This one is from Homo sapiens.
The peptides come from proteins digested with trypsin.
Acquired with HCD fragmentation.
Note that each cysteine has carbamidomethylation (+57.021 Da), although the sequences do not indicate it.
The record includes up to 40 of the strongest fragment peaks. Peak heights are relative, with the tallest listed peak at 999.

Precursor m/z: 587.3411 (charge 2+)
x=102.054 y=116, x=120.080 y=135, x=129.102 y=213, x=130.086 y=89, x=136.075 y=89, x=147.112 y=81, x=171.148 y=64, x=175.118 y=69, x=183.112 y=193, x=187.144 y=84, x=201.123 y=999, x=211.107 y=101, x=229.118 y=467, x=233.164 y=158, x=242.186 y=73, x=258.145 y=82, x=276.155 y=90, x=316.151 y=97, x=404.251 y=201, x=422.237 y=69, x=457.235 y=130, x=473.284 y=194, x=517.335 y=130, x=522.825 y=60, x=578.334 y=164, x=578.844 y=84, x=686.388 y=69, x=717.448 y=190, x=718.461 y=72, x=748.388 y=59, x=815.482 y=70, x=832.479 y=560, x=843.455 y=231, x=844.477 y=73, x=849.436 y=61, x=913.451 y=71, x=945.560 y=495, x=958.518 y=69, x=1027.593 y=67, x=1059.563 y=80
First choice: EVIDSIIKEK
Assignment confidence: firm
Calculated mass: 1172.6653 Da; Error: +2.0 ppm; From protein: Histidine ammonia-lyase (HAL, P42357); Position in protein: 151-160; Neutral mass: 1172.668 Da; Stretches of unproven order: S5-I6
Ion assignments:
x=102.054 y=116 = a1, x=120.080 y=135 = ?, x=129.102 y=213 = y1-H2O, x=130.086 y=89 = y1-NH3, x=136.075 y=89 = ?, x=147.112 y=81 = y1, x=171.148 y=64 = ?, x=175.118 y=69 = ?, x=183.112 y=193 = ?, x=187.144 y=84 = ?, x=201.123 y=999 = a2, x=211.107 y=101 = b2-H2O, x=229.118 y=467 = b2, x=233.164 y=158 = ?, x=242.186 y=73 = int(IK), x=258.145 y=82 = y2-H2O, x=276.155 y=90 = y2, x=316.151 y=97 = int(IDS), x=404.251 y=201 = y3, x=422.237 y=69 = ?, x=457.235 y=130 = b4, x=473.284 y=194 = y8 2+, x=517.335 y=130 = y4, x=522.825 y=60 = y9 2+, x=578.334 y=164 = precursor-H2O 2+, x=578.844 y=84 = ?, x=686.388 y=69 = ?, x=717.448 y=190 = y6, x=718.461 y=72 = ?, x=748.388 y=59 = ?, x=815.482 y=70 = ?, x=832.479 y=560 = y7, x=843.455 y=231 = ?, x=844.477 y=73 = ?, x=849.436 y=61 = ?, x=913.451 y=71 = ?, x=945.560 y=495 = y8, x=958.518 y=69 = ?, x=1027.593 y=67 = y9-NH3, x=1059.563 y=80 = ?